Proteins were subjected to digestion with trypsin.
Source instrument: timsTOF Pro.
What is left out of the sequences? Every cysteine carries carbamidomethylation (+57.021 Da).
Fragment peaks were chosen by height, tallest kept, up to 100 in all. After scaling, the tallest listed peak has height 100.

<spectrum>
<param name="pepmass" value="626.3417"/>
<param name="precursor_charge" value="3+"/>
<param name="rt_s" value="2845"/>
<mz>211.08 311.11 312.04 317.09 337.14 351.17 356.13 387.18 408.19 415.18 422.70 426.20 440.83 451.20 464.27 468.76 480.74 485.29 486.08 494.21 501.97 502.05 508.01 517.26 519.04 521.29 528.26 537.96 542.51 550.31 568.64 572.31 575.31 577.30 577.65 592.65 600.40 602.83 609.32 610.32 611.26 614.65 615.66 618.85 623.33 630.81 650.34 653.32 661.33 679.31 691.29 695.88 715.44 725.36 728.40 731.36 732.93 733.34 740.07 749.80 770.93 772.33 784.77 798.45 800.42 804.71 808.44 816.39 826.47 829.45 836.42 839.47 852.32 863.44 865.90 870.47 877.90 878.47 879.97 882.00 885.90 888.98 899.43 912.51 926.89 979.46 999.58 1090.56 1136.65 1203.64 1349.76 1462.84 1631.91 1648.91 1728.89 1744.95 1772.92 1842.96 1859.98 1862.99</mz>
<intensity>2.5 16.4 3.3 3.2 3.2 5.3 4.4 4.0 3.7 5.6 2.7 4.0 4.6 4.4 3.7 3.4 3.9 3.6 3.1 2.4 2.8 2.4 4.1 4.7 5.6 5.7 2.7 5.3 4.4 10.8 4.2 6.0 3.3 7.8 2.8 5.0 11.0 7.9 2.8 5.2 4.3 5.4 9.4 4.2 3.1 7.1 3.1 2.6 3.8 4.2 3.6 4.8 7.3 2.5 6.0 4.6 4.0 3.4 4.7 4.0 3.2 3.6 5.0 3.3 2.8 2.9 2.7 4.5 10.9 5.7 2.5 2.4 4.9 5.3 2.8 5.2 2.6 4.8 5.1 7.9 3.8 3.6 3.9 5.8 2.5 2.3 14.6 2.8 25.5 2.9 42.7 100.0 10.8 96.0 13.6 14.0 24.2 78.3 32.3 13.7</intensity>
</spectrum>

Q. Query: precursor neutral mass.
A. 1876.003 Da, found by subtracting 1.00728 from the m/z and multiplying the difference by 3.

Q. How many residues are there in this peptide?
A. Residues: 16.

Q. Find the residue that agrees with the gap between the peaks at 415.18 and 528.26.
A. The match is leucine or isoleucine (L/I): gap 113.08, residue mass 113.08.

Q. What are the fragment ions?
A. y5 (600.40), y6 +D (715.44), y9 +GLN (999.58), y10 +H (1136.65), y12 +NV (1349.76), y13 +L (1462.84), y14 +W (1648.91), y14+++ (550.31), y15++ +N (882.00), b3 +NNW (415.18), b4 +L (528.26), y14-NH3 (1631.91), y15-H2O (1744.95), b2-H2O (211.08), a3 (387.18)

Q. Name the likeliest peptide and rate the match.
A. NNWLNVHGLNDINLLK
Chance of being right: 0.99
Other contenders: n/a